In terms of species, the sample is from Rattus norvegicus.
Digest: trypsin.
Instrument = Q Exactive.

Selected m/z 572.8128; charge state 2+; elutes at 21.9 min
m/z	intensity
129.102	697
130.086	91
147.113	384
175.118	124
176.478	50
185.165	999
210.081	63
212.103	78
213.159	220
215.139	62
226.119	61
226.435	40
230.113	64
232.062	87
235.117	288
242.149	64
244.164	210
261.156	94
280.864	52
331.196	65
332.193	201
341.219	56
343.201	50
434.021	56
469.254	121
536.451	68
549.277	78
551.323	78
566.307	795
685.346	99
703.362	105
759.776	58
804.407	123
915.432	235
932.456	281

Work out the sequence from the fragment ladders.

A neutral mass of 1143.611 Da follows from the precursor at m/z 572.8128 with charge 2+.

y series, C-terminal end first, starting from the mass of water plus a proton (19.018):
y1 147.113: +128.095 = K
y2 261.156: +114.043 = N
y3 332.193: +71.037 = A
y4 469.254: +137.061 = H
y5 566.307: +97.053 = P
y6 703.362: +137.055 = H
y7 804.407: +101.045 = T
y8 932.456: +128.049 = Q
Gap from the last y ion to MH+: 212.16 = a gap that fits L/I + V (order open)

In the b series, reading runs from the N-terminus and begins at a proton (1.007):
b2 213.159: +212.152 = a gap that fits L/I + V (order open)
b3 341.219: +128.060 = Q

So far the sequence reads {212.152}QTHPHANK, with masses in place of the unread parts.

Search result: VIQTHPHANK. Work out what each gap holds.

VI weighs 212.152, for the gap of 212.152.
Its calculated mass is 1143.615 Da, and the precursor gives 1143.611.

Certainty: very strong, 99%
Matched peaks:
y1	147.11
y2	261.16
y3	332.19
y4	469.25
y5	566.31
y6	703.36
y7	804.41
y8	932.46
b2	213.16
b3	341.22
y1-H2O	129.10
y1-NH3	130.09
y5-NH3	549.28
y8-NH3	915.43
a2	185.17
int. QT-H2O	212.10
int. QT	230.11
int. HP	235.12
int. IQ	242.15